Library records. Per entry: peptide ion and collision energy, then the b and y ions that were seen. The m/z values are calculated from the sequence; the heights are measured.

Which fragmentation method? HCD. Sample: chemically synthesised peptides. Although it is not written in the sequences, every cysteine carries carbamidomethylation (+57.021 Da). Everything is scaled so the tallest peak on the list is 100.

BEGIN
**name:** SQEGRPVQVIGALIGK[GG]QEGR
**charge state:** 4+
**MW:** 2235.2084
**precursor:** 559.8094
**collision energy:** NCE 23
m/z | Intensität % | Zuordnung
--- | --- | ---
216.098 | 27 | b2
232.140 | 2 | y2
345.140 | 5 | b3
361.183 | 2 | y3
366.193 | 3 | y5²⁺
377.696 | 1 | b7²⁺
394.704 | 7 | y6²⁺
419.242 | 2 | y11³⁺
441.725 | 7 | b8²⁺
451.246 | 6 | y7²⁺
489.242 | 4 | y4
491.259 | 12 | b9²⁺
507.788 | 3 | y8²⁺
543.307 | 2 | y9²⁺
547.801 | 4 | b10²⁺
558.263 | 1 | b5
571.817 | 15 | y10²⁺
576.312 | 3 | b11²⁺
611.831 | 8 | b12²⁺
628.359 | 8 | y11²⁺
631.366 | 22 | y17³⁺
668.373 | 8 | b13²⁺
669.032 | 4 | b18³⁺
674.380 | 100 | y18³⁺
677.894 | 9 | y12²⁺
731.379 | 4 | y5
741.923 | 2 | y13²⁺
753.425 | 2 | b15²⁺
754.384 | 1 | b7
788.401 | 15 | y6
882.443 | 1 | b8
901.485 | 4 | y7
981.511 | 2 | b9
END

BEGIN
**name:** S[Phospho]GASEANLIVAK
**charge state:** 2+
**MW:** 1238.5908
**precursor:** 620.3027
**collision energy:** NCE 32
m/z | Intensität % | Zuordnung
--- | --- | ---
147.113 | 19 | y1
218.150 | 34 | y2
225.027 | 15 | b2
296.064 | 35 | b3
317.218 | 34 | y3
383.096 | 2 | b4
430.302 | 16 | y4
543.386 | 6 | y5
657.429 | 16 | y6
728.466 | 43 | y7
810.303 | 2 | b8
857.509 | 21 | y8
944.541 | 100 | y9
1015.578 | 3 | y10
1072.600 | 2 | y11
END

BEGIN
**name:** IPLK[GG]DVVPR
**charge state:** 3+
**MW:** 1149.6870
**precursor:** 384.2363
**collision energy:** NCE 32
m/z | Intensität % | Zuordnung
--- | --- | ---
136.589 | 2 | y2²⁺
175.119 | 28 | y1
211.144 | 17 | b2
272.172 | 100 | y2
371.240 | 32 | y3
414.240 | 4 | y6²⁺
470.309 | 30 | y4
470.782 | 4 | y7²⁺
519.309 | 14 | y8²⁺
566.366 | 2 | b4
585.336 | 46 | y5
681.393 | 5 | b5
780.461 | 5 | b6
827.473 | 23 | y6
940.557 | 12 | y7
END

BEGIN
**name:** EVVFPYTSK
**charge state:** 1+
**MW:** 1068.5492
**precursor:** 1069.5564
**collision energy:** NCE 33
m/z | Intensität % | Zuordnung
--- | --- | ---
147.113 | 3 | y1
229.118 | 26 | b2
234.145 | 6 | y2
328.187 | 28 | b3
335.193 | 27 | y3
475.255 | 5 | b4
498.256 | 9 | y4
572.308 | 2 | b5
595.309 | 100 | y5
742.377 | 31 | y6
841.445 | 6 | y7
END

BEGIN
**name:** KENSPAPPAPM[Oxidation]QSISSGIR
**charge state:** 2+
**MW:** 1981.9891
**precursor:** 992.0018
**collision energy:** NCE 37
m/z | Intensität % | Zuordnung
--- | --- | ---
175.119 | 35 | y1
258.145 | 16 | b2
372.188 | 14 | b3
459.220 | 27 | b4
546.279 | 14 | y10²⁺
627.310 | 43 | b6
678.851 | 100 | y13²⁺
724.362 | 22 | b7
847.463 | 22 | y8
892.452 | 19 | b9
1091.551 | 41 | y10
1259.641 | 27 | y12
1356.694 | 65 | y13
1524.784 | 24 | y15
END

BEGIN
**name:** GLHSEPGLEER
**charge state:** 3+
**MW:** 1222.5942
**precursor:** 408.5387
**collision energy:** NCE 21
m/z | Intensität % | Zuordnung
--- | --- | ---
175.119 | 5 | y1
217.106 | 2 | y3²⁺
262.627 | 2 | b5²⁺
273.648 | 14 | y4²⁺
304.162 | 25 | y2
308.172 | 5 | b3
311.153 | 12 | b6²⁺
339.664 | 20 | b7²⁺
350.685 | 31 | y6²⁺
395.204 | 3 | b4
396.206 | 21 | b8²⁺
433.204 | 100 | y3
460.727 | 2 | b9²⁺
524.246 | 25 | b5
525.249 | 6 | b10²⁺
527.252 | 1 | y9²⁺
546.288 | 24 | y4
603.310 | 25 | y5
678.321 | 48 | b7
700.362 | 4 | y6
791.405 | 5 | b8
END

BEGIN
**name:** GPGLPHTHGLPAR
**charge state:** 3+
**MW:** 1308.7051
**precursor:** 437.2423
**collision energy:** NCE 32
m/z | Intensität % | Zuordnung
--- | --- | ---
155.081 | 32 | b2
172.108 | 2 | y3²⁺
175.119 | 11 | y1
212.103 | 45 | b3
325.187 | 5 | b4
325.690 | 13 | y6²⁺
343.209 | 21 | y3
376.214 | 11 | y7²⁺
427.717 | 2 | b9²⁺
444.744 | 27 | y8²⁺
456.293 | 6 | y4
484.259 | 46 | b10²⁺
493.270 | 100 | y9²⁺
513.314 | 39 | y5
549.812 | 4 | y10²⁺
578.323 | 31 | y11²⁺
650.373 | 45 | y6
751.421 | 54 | y7
888.480 | 10 | y8
985.533 | 4 | y9
END

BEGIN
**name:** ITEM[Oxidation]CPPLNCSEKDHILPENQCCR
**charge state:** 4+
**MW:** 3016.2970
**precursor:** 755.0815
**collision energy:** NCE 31
m/z | Intensität % | Zuordnung
--- | --- | ---
175.119 | 7 | y1
215.139 | 13 | b2
335.150 | 3 | y2
344.182 | 5 | b3
482.192 | 47 | y7²⁺
491.217 | 5 | b4
495.180 | 6 | y3
538.734 | 4 | y8²⁺
623.239 | 5 | y4
651.248 | 10 | b5
737.282 | 22 | y5
748.300 | 4 | b6
789.693 | 15 | y19³⁺
843.036 | 2 | y20³⁺
845.353 | 3 | b7
849.888 | 2 | y13²⁺
866.324 | 12 | y6
893.404 | 5 | y14²⁺
914.887 | 11 | b15²⁺
958.437 | 3 | b8
963.377 | 100 | y7
973.419 | 3 | y15²⁺
1030.441 | 6 | y16²⁺
1072.480 | 2 | b9
1076.461 | 19 | y8
1135.509 | 10 | y18²⁺
1184.036 | 9 | y19²⁺
1189.545 | 5 | y9
1326.604 | 4 | y10
END